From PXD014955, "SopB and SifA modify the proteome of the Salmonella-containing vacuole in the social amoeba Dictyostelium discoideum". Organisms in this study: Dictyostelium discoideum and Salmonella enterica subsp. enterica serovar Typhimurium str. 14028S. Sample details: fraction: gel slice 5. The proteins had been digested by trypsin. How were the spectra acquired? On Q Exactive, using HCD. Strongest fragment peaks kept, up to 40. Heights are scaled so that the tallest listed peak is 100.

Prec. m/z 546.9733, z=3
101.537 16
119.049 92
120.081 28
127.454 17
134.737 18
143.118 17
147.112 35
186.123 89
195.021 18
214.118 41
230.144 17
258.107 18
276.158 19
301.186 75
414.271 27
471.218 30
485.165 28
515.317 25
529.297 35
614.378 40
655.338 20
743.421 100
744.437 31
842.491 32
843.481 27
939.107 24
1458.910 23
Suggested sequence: [+57.0215]-GVEQLAAAVEVTLGPK
ID confidence: likely, 65%
Measured neutral mass: 1637.898 Da
Labelled peaks: 147.112 y1+ | 301.186 y3+ | 414.271 y4+ | 515.317 y5+ | 614.378 y6+ | 743.421 y7+ | 842.491 y8+ | 214.118 b2+ | 471.218 b4+ | 655.338 b6+ | 186.123 a2+ | 258.107 int EQ